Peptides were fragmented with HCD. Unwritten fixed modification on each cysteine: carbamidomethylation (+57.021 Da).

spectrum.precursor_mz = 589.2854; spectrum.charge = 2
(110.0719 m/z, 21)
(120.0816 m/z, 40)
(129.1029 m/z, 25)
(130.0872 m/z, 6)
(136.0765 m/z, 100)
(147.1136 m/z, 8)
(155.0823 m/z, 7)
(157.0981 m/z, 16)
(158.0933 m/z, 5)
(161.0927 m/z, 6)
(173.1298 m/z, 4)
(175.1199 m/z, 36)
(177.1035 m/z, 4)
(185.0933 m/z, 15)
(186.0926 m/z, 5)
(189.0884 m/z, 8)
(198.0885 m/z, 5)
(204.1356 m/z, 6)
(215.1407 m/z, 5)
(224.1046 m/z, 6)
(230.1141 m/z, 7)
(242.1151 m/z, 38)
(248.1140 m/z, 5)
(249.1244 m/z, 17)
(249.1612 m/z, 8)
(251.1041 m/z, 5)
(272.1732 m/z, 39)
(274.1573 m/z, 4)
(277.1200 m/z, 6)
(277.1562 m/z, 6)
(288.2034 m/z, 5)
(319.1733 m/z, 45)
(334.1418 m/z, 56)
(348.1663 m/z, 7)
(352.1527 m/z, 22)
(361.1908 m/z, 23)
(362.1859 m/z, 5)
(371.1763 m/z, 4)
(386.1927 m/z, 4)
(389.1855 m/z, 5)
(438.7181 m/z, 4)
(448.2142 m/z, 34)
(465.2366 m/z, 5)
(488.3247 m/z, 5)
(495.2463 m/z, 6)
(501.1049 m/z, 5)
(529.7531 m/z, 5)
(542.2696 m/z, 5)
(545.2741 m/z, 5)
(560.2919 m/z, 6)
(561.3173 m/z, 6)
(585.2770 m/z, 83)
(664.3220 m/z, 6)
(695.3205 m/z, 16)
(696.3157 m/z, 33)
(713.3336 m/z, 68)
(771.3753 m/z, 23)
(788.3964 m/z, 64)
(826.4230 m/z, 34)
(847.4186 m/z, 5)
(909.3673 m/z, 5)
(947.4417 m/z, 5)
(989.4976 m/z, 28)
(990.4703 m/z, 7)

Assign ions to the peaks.
| m/z | ion |
|---|---|
| 175.1199 | y1 +R |
| 319.1733 | y3 +SG |
| 448.2142 | y4 +E |
| 585.2770 | y5 +H |
| 713.3336 | y6 +Q |
| 826.4230 | y7 +L |
| 989.4976 | y8 +Y |
| 495.2463 | y8++ |
| 189.0884 | b2 +TS |
| 352.1527 | b3 +Y |
| 465.2366 | b4 +L |
| 158.0933 | y1-NH3 |
| 695.3205 | y6-H2O |
| 696.3157 | y6-NH3 |
| 348.1663 | y6-H2O++ |
| 529.7531 | y9-H2O++ |
| 334.1418 | b3-H2O |
| 161.0927 | a2 |
| 249.1612 | internal YL-CO |
| 251.1041 | internal SY |
| 277.1562 | internal YL |
| 110.0719 | imm. H |
| 136.0765 | imm. Y |

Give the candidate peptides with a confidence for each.
TSYLQHESGR (prob. 99%)

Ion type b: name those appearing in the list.
b2, b3 and b4.

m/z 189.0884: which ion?
The peak at m/z 189.0884 belongs to b2, i.e. the first 2 residues (TS), charge 1+.

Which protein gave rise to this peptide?
Mitochondrial chaperone BCS1 (BCS1L, Q9Y276), residues 81 to 90.